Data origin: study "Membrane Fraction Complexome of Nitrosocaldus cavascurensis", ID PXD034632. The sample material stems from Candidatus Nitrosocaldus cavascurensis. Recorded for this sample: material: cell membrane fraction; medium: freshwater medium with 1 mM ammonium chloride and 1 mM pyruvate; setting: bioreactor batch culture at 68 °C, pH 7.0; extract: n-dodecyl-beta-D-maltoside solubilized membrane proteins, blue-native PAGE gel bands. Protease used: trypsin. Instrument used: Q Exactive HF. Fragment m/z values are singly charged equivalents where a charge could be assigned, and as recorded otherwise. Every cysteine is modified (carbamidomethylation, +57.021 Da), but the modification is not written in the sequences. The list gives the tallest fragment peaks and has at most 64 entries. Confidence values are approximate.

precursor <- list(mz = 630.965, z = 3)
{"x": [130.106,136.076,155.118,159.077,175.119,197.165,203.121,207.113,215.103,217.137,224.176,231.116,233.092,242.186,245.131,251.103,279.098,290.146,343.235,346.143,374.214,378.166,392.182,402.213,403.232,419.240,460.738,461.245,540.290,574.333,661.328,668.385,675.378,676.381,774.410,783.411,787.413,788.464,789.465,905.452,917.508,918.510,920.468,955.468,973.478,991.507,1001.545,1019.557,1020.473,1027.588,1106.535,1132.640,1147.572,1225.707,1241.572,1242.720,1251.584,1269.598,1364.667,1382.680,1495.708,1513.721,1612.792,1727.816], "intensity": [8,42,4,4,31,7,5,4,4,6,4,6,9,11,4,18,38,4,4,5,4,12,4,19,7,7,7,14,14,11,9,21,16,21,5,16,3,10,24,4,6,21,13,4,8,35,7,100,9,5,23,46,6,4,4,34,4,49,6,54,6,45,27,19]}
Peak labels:
y1 175.119
y2 290.146
y3 403.232
y4 540.290
y5 668.385
y6 783.411
y7 920.468
y7^2 460.738
y8 991.507
y9 1106.535
y10 1269.598
y11 1382.680
y12 1513.721
y13 1612.792
y14 1727.816
b2 279.098
b3 378.166
y10-H2O 1251.584
y11-H2O 1364.667
y12-H2O 1495.708
a2 251.103
internal VM-CO 203.121
internal DV 215.103
internal ML-CO 217.137
internal VM 231.116
internal ML 245.131
internal DVM 346.143
internal LYD 392.182
imm. Y 136.076
Candidates, best first:
1. YDVMLYDAHDKHIDR | 99%
PTMs: none
Explained intensity: 54%
Cleavages seen: 14 of 14
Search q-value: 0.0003
From protein: Putative S-layer domain protein (NCAV_1577, A0A2K5ASX3)
Residues: 386-400
Species: Candidatus Nitrosocaldus
Precursor neutral mass: 1889.873 Da